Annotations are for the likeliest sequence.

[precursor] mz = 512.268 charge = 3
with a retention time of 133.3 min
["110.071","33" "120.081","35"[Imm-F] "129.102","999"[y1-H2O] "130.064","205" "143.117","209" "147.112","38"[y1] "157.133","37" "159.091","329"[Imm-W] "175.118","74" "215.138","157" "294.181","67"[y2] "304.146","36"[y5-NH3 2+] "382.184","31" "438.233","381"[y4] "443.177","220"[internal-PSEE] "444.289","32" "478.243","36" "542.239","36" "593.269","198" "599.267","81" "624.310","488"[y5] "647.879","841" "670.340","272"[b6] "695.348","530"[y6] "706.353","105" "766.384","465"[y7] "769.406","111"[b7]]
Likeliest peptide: VKPSEEVAAWGSFK, very strong
Modifications: none; Calculated monoisotopic mass: 1533.7827 Da; Bonds covered: 7 of 13; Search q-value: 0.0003; Taxon: Pseudomonas putida; Neutral mass: 1533.782 Da

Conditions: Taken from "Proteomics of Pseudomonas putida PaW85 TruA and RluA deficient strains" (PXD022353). The sample was prepared from Pseudomonas putida KT2440. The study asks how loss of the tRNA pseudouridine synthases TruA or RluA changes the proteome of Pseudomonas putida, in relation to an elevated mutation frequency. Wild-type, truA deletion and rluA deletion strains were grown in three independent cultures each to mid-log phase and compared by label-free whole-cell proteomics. Experimental condition: strain: PaW85 (KT2440 isogenic); material: whole cells; genotype: truA deletion; medium: M9 glucose + casamino acids; time: mid-log phase. The protease here was trypsin. Which instrument? LTQ Orbitrap XL.